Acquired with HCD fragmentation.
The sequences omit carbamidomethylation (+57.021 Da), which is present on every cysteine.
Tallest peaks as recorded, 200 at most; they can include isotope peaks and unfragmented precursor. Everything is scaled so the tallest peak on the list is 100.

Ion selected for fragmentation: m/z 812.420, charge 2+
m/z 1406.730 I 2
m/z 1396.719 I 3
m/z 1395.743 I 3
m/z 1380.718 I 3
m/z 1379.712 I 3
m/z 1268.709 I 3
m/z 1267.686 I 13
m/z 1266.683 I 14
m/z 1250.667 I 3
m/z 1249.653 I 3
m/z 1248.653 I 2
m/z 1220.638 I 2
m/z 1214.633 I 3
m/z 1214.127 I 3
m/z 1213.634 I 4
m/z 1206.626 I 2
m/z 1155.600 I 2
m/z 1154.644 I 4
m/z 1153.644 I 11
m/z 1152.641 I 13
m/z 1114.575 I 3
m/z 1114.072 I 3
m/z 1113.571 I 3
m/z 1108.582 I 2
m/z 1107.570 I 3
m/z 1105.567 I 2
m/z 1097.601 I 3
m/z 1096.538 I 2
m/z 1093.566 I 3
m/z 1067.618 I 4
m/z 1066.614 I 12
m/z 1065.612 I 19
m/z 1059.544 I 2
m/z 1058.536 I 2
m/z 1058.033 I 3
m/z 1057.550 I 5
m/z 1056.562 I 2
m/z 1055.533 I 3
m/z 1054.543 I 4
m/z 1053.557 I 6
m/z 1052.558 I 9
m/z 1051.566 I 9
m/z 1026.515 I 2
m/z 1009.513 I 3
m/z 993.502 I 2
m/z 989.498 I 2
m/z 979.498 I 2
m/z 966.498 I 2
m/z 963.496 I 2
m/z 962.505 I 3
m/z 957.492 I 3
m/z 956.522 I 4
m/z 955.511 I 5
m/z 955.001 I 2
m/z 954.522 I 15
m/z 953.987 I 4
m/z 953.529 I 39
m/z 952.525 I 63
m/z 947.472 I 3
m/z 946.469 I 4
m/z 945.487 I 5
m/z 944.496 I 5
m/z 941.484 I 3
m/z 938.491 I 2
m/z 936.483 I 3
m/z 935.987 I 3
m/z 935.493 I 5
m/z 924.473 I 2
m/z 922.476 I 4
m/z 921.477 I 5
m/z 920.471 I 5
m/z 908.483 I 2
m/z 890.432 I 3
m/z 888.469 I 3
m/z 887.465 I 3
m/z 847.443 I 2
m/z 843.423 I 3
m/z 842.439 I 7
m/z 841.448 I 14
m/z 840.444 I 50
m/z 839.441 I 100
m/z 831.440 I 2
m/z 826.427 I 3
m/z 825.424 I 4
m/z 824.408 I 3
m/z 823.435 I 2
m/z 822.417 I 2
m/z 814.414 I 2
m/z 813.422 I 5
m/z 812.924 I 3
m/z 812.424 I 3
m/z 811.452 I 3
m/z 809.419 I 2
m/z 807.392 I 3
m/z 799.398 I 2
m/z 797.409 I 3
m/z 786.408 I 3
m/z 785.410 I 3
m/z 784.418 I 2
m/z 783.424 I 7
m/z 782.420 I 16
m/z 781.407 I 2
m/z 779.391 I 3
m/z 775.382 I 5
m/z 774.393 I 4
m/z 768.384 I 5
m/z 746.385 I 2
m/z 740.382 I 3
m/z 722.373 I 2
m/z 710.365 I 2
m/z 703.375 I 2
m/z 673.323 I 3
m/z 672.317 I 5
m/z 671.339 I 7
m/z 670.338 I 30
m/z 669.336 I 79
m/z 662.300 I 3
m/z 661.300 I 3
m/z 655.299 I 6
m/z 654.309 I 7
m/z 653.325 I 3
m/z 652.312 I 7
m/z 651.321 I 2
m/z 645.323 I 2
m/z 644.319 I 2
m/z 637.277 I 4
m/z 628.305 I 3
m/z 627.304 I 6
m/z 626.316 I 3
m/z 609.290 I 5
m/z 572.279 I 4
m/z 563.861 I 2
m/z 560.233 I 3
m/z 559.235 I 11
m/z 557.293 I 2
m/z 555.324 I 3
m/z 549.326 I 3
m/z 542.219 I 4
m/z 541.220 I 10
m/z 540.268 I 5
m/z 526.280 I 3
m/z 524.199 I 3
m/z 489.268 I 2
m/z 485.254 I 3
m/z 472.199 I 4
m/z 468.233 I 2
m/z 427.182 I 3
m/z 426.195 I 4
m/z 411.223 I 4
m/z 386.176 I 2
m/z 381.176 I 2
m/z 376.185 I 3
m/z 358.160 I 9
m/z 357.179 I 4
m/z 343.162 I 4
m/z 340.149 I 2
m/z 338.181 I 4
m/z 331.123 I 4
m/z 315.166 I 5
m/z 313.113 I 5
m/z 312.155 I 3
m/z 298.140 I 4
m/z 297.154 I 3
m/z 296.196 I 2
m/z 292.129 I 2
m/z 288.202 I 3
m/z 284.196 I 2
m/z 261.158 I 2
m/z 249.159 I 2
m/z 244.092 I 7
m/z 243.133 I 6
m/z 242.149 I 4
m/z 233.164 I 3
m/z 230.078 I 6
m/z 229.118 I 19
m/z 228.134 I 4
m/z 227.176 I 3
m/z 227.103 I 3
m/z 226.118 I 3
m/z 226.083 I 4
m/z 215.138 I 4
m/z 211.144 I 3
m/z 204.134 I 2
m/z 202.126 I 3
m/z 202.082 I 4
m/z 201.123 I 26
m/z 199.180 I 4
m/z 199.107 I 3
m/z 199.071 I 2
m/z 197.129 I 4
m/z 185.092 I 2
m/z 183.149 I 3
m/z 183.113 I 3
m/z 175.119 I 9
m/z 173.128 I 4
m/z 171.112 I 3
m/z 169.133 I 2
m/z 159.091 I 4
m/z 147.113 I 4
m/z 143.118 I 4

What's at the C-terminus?
Arginine, R.

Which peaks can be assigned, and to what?
y1+ +R = 175.12 | y2+ +Y = 338.18 | y3+ +F = 485.25 | y4+ +S = 572.28 | y5+ +P = 669.34 | y6+ +L = 782.42 | y7+ +G = 839.44 | y8+ +L = 952.53 | y9+ +L = 1065.61 | y10+ +S = 1152.64 | y11+ +N = 1266.68 | y12+ +E = 1395.74 | b2+ +DL = 229.12 | b3+ +E = 358.16 | b4+ +N = 472.20 | b5+ +S = 559.24 | b6+ +L = 672.32 | b7+ +L = 785.41 | b8+ +G = 842.44 | b9+ +L = 955.51 | b10+ +P = 1052.56 | y3-NH3+ = 468.23 | y5-H2O+ = 651.32 | y5-NH3+ = 652.31 | y7-NH3+ = 822.42 | y7-H2O++ = 411.22 | y8-NH3+ = 935.49 | y11-H2O+ = 1248.65 | y11-NH3+ = 1249.65 | y13-NH3++ = 746.39 | b3-H2O+ = 340.15 | b5-H2O+ = 541.22 | b6-H2O+ = 654.31 | b6-NH3+ = 655.30 | b7-NH3+ = 768.38 | b8-H2O+ = 824.41 | b9-NH3+ = 938.49 | a2+ = 201.12 | p++ = 812.42 | internal-LG-CO = 143.12 | internal-LG = 171.11 | internal-LP-CO = 183.15 | internal-PS = 185.09 | internal-LL-CO = 199.18 | internal-NS = 202.08 | internal-LP = 211.14 | internal-LE-CO = 215.14 | internal-EN-H2O = 226.08 | internal-LL = 227.18 | internal-LE = 243.13 | internal-EN = 244.09 | internal-LLG = 284.20 | internal-NSL-H2O = 297.15 | internal-ENS-H2O = 313.11 | internal-NSL = 315.17 | internal-ENS = 331.12 | internal-LEN = 357.18 | a2+ isotope = 202.13 | b5-H2O+ isotope = 542.22 | b5+ isotope = 560.23 | y5+ isotope = 670.34 | y5+ 2nd isotope = 671.34 | b6+ isotope = 673.32 | y6+ isotope = 783.42 | b7+ isotope = 786.41 | p++ isotope = 812.92 | p++ 2nd isotope = 813.42 | y7+ isotope = 840.44 | y7+ 2nd isotope = 841.45 | y8+ isotope = 953.53 | b9+ isotope = 956.52 | b10+ isotope = 1053.56 | y9+ isotope = 1066.61 | y9+ 2nd isotope = 1067.62 | y10+ isotope = 1153.64 | y10+ 2nd isotope = 1154.64 | y11-NH3+ isotope = 1250.67 | y11+ isotope = 1267.69

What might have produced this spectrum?
DLENSLLGLPSFYR
Confidence: firm, 99%
Not ruled out: nothing close

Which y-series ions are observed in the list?
y1, y2, y3, y4, y5, y6, y7, y8, y9, y10, y11 and y12.